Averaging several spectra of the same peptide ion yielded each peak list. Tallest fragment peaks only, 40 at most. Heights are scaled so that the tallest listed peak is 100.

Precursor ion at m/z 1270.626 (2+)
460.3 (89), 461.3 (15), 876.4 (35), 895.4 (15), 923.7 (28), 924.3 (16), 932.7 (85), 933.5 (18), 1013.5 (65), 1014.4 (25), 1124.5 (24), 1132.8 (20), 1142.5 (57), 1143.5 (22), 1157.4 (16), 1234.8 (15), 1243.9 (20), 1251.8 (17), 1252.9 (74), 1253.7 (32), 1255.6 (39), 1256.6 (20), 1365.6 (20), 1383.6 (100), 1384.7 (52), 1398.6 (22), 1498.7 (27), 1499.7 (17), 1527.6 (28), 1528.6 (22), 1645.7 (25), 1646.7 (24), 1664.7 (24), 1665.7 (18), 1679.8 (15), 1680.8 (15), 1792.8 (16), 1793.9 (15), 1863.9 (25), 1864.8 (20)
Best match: LYWVDAFFDKIEHSTLDGLDR - firm
Mods: none | Theoretical neutral mass: 2539.2383 Da | Cleavages seen: 11 of 20 | Protein's organism: Rattus norvegicus | Residues the ladder does not order: L1-Y2, W3-D5, S14-D17, G18-R21
Identified fragments:
| m/z | ion |
|---|---|
| 460.3 | y4 |
| 461.3 | y4 M+1 |
| 876.4 | y8 |
| 895.4 | b7 |
| 923.7 | y16-H2O++ |
| 932.7 | y16++ |
| 1013.5 | y9 |
| 1124.5 | y10-H2O |
| 1132.8 | y19++ |
| 1142.5 | y10 |
| 1143.5 | y10 M+1 |
| 1157.4 | b9 |
| 1255.6 | y11 |
| 1256.6 | y11 M+1 |
| 1365.6 | y12-H2O |
| 1383.6 | y12 |
| 1384.7 | y12 M+1 |
| 1398.6 | b11 |
| 1498.7 | y13 |
| 1499.7 | y13 M+1 |
| 1527.6 | b12 |
| 1528.6 | b12 M+1 |
| 1645.7 | y14 |
| 1664.7 | b13 |
| 1665.7 | b13 M+1 |
| 1792.8 | y15 |
| 1793.9 | y15 M+1 |
| 1863.9 | y16 |
| 1864.8 | y16 M+1 |

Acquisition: Organism(s): Rattus norvegicus. Fragmentation = CID. MS2 resolution: low (0.5 m/z tolerance).